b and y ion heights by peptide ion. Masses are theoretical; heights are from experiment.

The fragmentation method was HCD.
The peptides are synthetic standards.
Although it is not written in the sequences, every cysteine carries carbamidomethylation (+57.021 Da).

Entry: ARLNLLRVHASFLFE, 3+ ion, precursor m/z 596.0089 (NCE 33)
[148.0604, 45] y1+
[295.1288, 40] y2+
[537.3382, 6] b9++
[572.8568, 5] b10++
[616.3727, 31] b11++
[689.9069, 100] b12++
[746.4490, 95] b13++
[819.9832, 21] b14++

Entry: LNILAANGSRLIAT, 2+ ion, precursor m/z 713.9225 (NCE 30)
[120.0655, 4] y1+
[191.1026, 8] y2+
[228.1343, 100] b2+
[304.1867, 1] y3+
[341.2183, 58] b3+
[417.2708, 1] y4+
[454.3024, 8] b4+
[505.7907, 19] b10++
[525.3395, 5] b5+
[562.3328, 4] b11++
[573.3719, 2] y5+
[596.3766, 3] b6+
[618.8748, 1] b12++
[660.4039, 2] y6+
[710.4196, 1] b7+
[717.4254, 10] y7+
[767.4410, 1] b8+
[831.4683, 17] y8+
[854.4730, 4] b9+
[902.5054, 30] y9+
[973.5425, 42] y10+
[1010.5742, 6] b10+
[1086.6266, 23] y11+
[1123.6582, 10] b11+
[1199.7107, 5] y12+
[1236.7423, 5] b12+
[1307.7794, 1] b13+
[1313.7535, 1] y13+

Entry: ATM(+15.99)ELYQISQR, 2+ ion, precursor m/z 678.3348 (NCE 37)
[173.0921, 7] b2+
[175.1190, 24] y1+
[303.1775, 9] y2+
[320.1275, 10] b3+
[390.2096, 45] y3+
[397.7114, 1] y6++
[449.1701, 16] b4+
[503.2936, 32] y4+
[562.2542, 4] b5+
[631.3522, 45] y5+
[725.3174, 1] b6+
[794.4155, 100] y6+
[853.3760, 1] b7+
[907.4996, 40] y7+
[1036.5422, 37] y8+
[1183.5776, 2] y9+

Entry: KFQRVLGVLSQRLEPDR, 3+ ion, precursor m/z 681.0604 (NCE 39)
[175.1190, 100] y1+
[276.1707, 4] b2+
[387.1987, 31] y3+
[464.7900, 2] b8++
[516.2413, 4] y4+
[557.3042, 3] y9++
[560.3303, 3] b4+
[629.3253, 10] y5+
[635.3491, 5] y11++
[691.8912, 7] y12++
[706.9279, 4] b12++
[741.4254, 6] y13++
[827.9912, 8] b14++
[829.5043, 6] b7+
[928.5727, 5] b8+
[934.0311, 15] b16++

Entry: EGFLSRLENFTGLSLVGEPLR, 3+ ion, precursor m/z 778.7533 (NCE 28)
[175.1190, 6] y1+
[187.0713, 2] b2+
[334.1397, 4] b3+
[385.2558, 19] y3+
[514.2984, 14] y4+
[523.7669, 3] b9++
[571.3198, 100] y5+
[597.3011, 7] b10++
[647.8250, 7] b11++
[670.3882, 69] y6+
[676.3357, 17] b12++
[732.8777, 10] b13++
[776.3937, 10] b14++
[783.4723, 27] y7+
[803.4410, 4] b7+
[832.9358, 4] b15++
[870.5043, 34] y8+
[932.4836, 9] b8+
[983.5884, 4] y9+
[1001.0600, 4] y18++
[1040.6099, 11] y10+
[1046.5265, 10] b9+
[1141.6576, 4] y11+
[1193.5950, 7] b10+
[1294.6426, 5] b11+
[1351.6641, 9] b12+
[1464.7482, 4] b13+

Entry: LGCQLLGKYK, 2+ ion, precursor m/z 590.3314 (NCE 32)
[147.1128, 31] y1+
[171.1128, 18] b2+
[310.1761, 46] y2+
[331.1435, 34] b3+
[425.2633, 3] y7++
[438.2711, 12] y3+
[459.2020, 32] b4+
[495.2926, 81] y4+
[505.2786, 65] y8++
[533.7893, 100] y9++
[572.2861, 28] b5+
[608.3766, 81] y5+
[685.3702, 10] b6+
[721.4607, 68] y6+
[742.3916, 3] b7+
[849.5193, 35] y7+
[870.4866, 5] b8+
[1009.5499, 20] y8+
[1033.5499, 12] b9+
[1066.5714, 43] y9+

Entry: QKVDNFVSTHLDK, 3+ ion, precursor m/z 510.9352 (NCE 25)
[147.1128, 5] y1+
[256.6450, 2] y4++
[262.1397, 3] y2+
[307.1689, 1] y5++
[350.6848, 9] y6++
[366.6874, 6] b6++
[375.2238, 3] y3+
[400.2191, 9] y7++
[416.2216, 2] b7++
[473.7533, 4] y8++
[510.2614, 17] b9++
[512.2827, 7] y4+
[530.7747, 3] y9++
[585.2991, 3] b5+
[588.2882, 6] y10++
[613.3304, 10] y5+
[637.8224, 18] y11++
[692.8464, 5] b12++
[700.3624, 100] y6+
[701.8699, 4] y12++
[732.3675, 19] b6+
[799.4308, 23] y7+
[946.4993, 2] y8+

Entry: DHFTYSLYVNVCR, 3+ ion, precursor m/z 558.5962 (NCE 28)
[175.1190, 6] y1+
[253.0931, 6] b2+
[324.1683, 6] y5++
[335.1496, 11] y2+
[400.1616, 7] b3+
[405.7000, 6] y6++
[432.6980, 1] b7++
[434.2180, 18] y3+
[501.2092, 7] b4+
[514.2296, 2] b8++
[548.2609, 100] y4+
[647.3293, 68] y5+
[664.2725, 11] b5+
[751.3046, 24] b6+
[810.3927, 38] y6+
[864.3887, 29] b7+
[923.4767, 1] y7+
[1027.4520, 23] b8+
[1126.5204, 1] b9+
[1240.5634, 1] b10+

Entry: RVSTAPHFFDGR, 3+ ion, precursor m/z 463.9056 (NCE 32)
[172.1080, 1] b3++
[175.1190, 5] y1+
[232.1404, 54] y2+
[256.1768, 1] b2+
[258.1505, 2] b5++
[306.6768, 3] b6++
[321.1557, 1] y5++
[343.2088, 1] b3+
[347.1674, 6] y3+
[375.2063, 30] b7++
[389.6852, 9] y6++
[438.2116, 8] y7++
[444.2565, 11] b4+
[448.7405, 5] b8++
[473.7301, 1] y8++
[494.2358, 28] y4+
[515.2936, 100] b5+
[522.2747, 1] b9++
[524.2540, 1] y9++
[567.7700, 1] y10++
[579.7881, 8] b10++
[608.2989, 1] b11++
[612.3464, 15] b6+
[617.3042, 1] y11++
[641.3042, 60] y5+
[749.4053, 6] b7+
[778.3631, 15] y6+
[875.4158, 4] y7+
[896.4737, 1] b8+
[946.4530, 1] y8+
[1134.5327, 1] y10+

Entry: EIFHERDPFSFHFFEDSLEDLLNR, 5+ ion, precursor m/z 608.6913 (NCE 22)
[175.1190, 3] y1+
[201.6266, 3] y3++
[258.1686, 6] y4++
[289.1619, 32] y2+
[315.6821, 9] y5++
[380.2034, 6] y6++
[402.2459, 87] y3+
[515.3300, 19] y4+
[630.3569, 56] y5+
[655.9688, 3] b15+++
[656.3038, 8] b5+
[694.3111, 23] b16+++
[723.3218, 100] b17+++
[759.3995, 25] y6+
[761.0165, 9] b18+++
[804.0307, 16] b19+++
[842.3730, 65] b20+++
[1040.9630, 4] b16++
[1084.4790, 18] b17++
[1141.0211, 5] b18++
[1263.0559, 4] b20++

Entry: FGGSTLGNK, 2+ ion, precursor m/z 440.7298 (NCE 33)
[147.1128, 20] y1+
[205.0972, 22] b2+
[261.1557, 8] y2+
[318.1772, 24] y3+
[431.2613, 9] y4+
[532.3090, 11] y5+
[619.3409, 9] y6+
[676.3624, 40] y7+
[733.3839, 100] y8+

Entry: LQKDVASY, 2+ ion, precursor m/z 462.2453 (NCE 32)
[182.0812, 100] y1+
[242.1499, 14] b2+
[269.1132, 39] y2+
[328.1923, 2] b6++
[485.2718, 8] b4+
[584.3402, 7] b5+
[655.3774, 10] b6+
[682.3406, 18] y6+
[742.4094, 4] b7+
[810.3992, 8] y7+

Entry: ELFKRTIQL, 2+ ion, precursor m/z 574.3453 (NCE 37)
[132.1019, 16] y1+
[243.1339, 58] b2+
[260.1605, 11] y2+
[444.7687, 8] b7++
[453.2820, 21] y7++
[508.7980, 12] b8++
[509.8240, 10] y8++
[630.3933, 34] y5+
[758.4883, 45] y6+
[775.4461, 21] b6+
[888.5302, 27] b7+
[905.5567, 100] y7+
[1016.5887, 9] b8+

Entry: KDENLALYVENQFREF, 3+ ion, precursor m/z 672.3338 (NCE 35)
[166.0863, 84] y1+
[226.1186, 8] y3++
[244.1292, 8] b2+
[336.1716, 7] b6++
[451.2299, 29] y3+
[474.2453, 5] b8++
[487.2147, 11] b4+
[598.2984, 64] y4+
[600.2988, 24] b5+
[671.3359, 52] b6+
[672.8328, 32] y10++
[709.3515, 12] b12++
[726.3569, 26] y5+
[784.4199, 100] b7+
[840.3999, 62] y6+
[947.4833, 48] b8+
[969.4424, 76] y7+
[1046.5516, 6] b9+
[1068.5109, 27] y8+
[1231.5742, 10] y9+